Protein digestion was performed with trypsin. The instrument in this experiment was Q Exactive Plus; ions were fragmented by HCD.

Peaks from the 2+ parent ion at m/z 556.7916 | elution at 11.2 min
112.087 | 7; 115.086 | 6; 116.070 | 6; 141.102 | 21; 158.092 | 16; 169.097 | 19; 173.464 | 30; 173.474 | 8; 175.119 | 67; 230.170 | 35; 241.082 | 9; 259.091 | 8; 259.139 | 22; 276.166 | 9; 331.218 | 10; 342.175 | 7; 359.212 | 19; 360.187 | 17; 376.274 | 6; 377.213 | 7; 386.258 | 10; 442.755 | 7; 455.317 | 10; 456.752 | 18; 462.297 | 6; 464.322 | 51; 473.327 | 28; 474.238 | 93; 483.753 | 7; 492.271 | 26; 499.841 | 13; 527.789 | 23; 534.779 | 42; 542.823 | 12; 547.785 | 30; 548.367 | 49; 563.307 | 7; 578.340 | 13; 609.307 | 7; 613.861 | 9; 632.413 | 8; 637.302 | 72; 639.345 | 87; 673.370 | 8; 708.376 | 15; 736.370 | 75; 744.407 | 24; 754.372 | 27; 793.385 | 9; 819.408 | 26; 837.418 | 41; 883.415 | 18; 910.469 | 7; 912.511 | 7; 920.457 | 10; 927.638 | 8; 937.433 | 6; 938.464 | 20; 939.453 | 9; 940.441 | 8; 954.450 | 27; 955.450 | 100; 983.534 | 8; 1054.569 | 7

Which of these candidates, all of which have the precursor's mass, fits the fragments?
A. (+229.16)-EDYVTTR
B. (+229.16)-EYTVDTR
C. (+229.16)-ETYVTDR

A, that is, (+229.16)-EDYVTTR.

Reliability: almost certain
Labelled peaks: 175.119 -> y1 | 276.166 -> y2 | 377.213 -> y3 | 639.345 -> y5 | 754.372 -> y6 | 359.212 -> b1 | 474.238 -> b2 | 637.302 -> b3 | 736.370 -> b4 | 837.418 -> b5 | 938.464 -> b6 | 158.092 -> y1-NH3 | 259.139 -> y2-NH3 | 360.187 -> y3-NH3 | 819.408 -> b5-H2O | 920.457 -> b6-H2O | 331.218 -> a1 | 609.307 -> a3 | 708.376 -> a4 | 910.469 -> a6 | 547.785 -> p-H2O 2+ | 112.087 -> immonium R-NH3 | 230.170 -> tag ion